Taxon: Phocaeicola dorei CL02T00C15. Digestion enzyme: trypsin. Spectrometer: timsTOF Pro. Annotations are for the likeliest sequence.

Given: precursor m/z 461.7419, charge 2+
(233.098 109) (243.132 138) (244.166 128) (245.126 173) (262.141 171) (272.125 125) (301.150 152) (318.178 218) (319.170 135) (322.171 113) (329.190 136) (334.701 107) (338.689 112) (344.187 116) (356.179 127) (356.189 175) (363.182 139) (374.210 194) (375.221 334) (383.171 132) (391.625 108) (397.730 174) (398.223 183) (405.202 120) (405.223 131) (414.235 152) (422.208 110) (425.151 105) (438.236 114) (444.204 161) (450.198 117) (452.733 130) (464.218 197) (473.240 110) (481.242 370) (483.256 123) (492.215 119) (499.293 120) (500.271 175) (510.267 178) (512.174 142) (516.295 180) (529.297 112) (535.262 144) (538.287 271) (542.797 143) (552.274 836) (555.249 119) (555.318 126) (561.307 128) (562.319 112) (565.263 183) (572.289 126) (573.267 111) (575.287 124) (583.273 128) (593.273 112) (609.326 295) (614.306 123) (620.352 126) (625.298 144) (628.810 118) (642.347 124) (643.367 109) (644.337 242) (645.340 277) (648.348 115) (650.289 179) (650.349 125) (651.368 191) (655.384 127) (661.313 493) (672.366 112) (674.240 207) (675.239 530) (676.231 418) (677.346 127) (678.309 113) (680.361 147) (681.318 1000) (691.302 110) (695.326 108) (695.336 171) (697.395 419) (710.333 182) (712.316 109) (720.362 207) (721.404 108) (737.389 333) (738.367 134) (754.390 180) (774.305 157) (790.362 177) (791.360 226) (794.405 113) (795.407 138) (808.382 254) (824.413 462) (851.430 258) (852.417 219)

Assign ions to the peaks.
y(3)-NH3 = 301.150, y(3) = 318.178, precursor-H2O++ = 452.733, y(4)-NH3 = 464.218, y(4) = 481.242, y(5) = 552.274, y(6) = 681.318, y(7) = 794.405, y(8) = 851.430

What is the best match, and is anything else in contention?
AGLEAYNGK, 0.90

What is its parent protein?
Choice-of-anchor J domain-containing protein (QNN11_11175, A0AA95HSK8), residues 325 to 333; the same sequence is also encoded elsewhere (other genes: 10).

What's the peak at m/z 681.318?
m/z 681.318 is labelled y(6), which refers to the last 6 residues (EAYNGK), charge 1+.